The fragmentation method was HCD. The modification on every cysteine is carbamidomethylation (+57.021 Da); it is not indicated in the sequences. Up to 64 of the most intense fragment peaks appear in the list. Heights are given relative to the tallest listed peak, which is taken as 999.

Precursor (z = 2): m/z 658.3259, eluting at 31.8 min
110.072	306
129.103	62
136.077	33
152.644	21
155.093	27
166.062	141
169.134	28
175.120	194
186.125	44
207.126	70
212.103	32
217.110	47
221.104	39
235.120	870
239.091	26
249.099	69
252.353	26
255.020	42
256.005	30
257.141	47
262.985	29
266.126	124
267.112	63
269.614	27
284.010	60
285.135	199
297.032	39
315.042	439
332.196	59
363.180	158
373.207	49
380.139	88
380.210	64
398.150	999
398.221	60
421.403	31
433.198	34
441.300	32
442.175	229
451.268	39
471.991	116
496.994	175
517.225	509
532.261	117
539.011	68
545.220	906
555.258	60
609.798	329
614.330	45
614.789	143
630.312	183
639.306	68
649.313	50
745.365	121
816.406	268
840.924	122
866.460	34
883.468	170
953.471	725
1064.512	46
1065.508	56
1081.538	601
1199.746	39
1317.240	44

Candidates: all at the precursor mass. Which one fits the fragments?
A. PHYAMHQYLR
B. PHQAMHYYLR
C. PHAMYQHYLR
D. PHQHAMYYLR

Choice D (PHQHAMYYLR).

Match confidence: very strong, 99%
What each peak is: 110.07 = Imm-H | 136.08 = Imm-Y | 175.12 = y1 | 207.13 = a2 | 217.11 = b2-H2O | 235.12 = b2 | 363.18 = b3 | 433.20 = b7^2 | 451.27 = y3 | 609.80 = y9^2 | 614.33 = y4 | 649.31 = precursor-H2O^2 | 745.37 = y5 | 816.41 = y6 | 953.47 = y7 | 1064.51 = y8-NH3 | 1065.51 = y8-NH3 iso1 | 1081.54 = y8